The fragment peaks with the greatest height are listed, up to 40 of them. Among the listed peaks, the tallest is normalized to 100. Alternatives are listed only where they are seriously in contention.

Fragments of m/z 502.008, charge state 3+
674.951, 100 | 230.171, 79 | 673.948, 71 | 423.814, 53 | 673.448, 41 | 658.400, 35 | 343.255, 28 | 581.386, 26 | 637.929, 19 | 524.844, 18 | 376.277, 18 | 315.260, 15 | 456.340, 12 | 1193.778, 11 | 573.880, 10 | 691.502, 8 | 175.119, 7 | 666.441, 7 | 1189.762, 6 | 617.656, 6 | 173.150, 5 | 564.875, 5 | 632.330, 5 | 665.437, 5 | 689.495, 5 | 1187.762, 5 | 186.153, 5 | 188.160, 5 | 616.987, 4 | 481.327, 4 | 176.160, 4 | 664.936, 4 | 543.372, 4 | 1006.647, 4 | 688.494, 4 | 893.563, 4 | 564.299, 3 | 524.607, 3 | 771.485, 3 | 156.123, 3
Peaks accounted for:
mz,ion
376.277,y1 +K[TMT6plex]
423.814,y3^2+ +LK[TMT6plex]
481.327,y4^2+ +D
524.844,y5^2+ +S
581.386,y6^2+ +I
343.255,b1 +[TMT6plex]-L
456.340,b2 +I
543.372,b3 +S
658.400,b4 +D
771.485,b5 +L
564.875,b6^2+ +K[TMT6plex]
315.260,a1
230.171,tag ion
Top candidate: [TMT6plex]-LISDLK[TMT6plex]K[TMT6plex] (confidence 99%)
Elemental formula: C61[13C]12H129N12[15N]3O17
Intensity explained: 46%
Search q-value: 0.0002
Source protein: Acetyl-coenzyme A synthetase (AcCoAS, Q9VP61)
Position in protein: 596-602
Precursor neutral mass: 1503.002 Da
Residues the ladder does not order: none

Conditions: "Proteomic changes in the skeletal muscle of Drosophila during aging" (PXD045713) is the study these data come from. The sample was obtained from Drosophila melanogaster. Sample details: run type: fraction series; strain: w1118; material: thorax (skeletal muscle), male; mixed conditions: age 1 week and 8 weeks; fraction: 12. Digestion: trypsin. The instrument in this experiment was Orbitrap Fusion; ions were fragmented by HCD.